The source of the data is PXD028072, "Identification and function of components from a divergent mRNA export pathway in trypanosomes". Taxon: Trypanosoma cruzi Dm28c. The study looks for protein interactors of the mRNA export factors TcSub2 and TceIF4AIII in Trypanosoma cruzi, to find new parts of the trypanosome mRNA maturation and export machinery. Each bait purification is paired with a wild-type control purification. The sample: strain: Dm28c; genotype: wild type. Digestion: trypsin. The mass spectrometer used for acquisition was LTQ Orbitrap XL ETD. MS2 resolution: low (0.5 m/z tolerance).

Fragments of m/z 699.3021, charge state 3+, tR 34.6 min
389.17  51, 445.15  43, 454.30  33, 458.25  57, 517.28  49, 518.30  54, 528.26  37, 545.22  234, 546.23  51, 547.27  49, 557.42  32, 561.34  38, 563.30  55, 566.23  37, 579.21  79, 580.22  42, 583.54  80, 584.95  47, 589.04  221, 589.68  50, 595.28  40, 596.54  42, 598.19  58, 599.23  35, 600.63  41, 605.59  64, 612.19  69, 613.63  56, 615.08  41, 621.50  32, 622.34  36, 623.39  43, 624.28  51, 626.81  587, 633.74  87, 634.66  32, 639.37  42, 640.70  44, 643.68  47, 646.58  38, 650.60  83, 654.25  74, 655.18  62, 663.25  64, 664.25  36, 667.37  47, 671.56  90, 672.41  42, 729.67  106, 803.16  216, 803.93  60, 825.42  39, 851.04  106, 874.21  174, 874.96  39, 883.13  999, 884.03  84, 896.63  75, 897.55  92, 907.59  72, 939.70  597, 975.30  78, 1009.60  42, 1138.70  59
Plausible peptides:
1. FAIC[Carbamidomethyl]M[Oxidation]DSAASETYDENKK, near certain, 99%
Molecular formula: C87H134N22O34S2; Precursor mass error: -1.4 ppm; Cleavages seen: 9 of 17; Source protein: phosphopyruvate hydratase (TCDM_04067, V5BRU1); Protein positions: 238-255; Species: Trypanosoma cruzi; Stretches of unproven order: F1-A2, S7-A9, S10-E11, T12-D14, N16-K18
Assignments: y3 = 389.17; y4 = 518.30; y7 = 897.55; y9++ = 557.42; y12++ = 671.56; y13++ = 729.67; y14++ = 803.16; y15++ = 883.13; y15+++ = 589.04; y16++ = 939.70; y16+++ = 626.81; b5 = 639.37; y17+++ or b12++ = 650.60; y15-H2O++ or y15-NH3++ = 874.21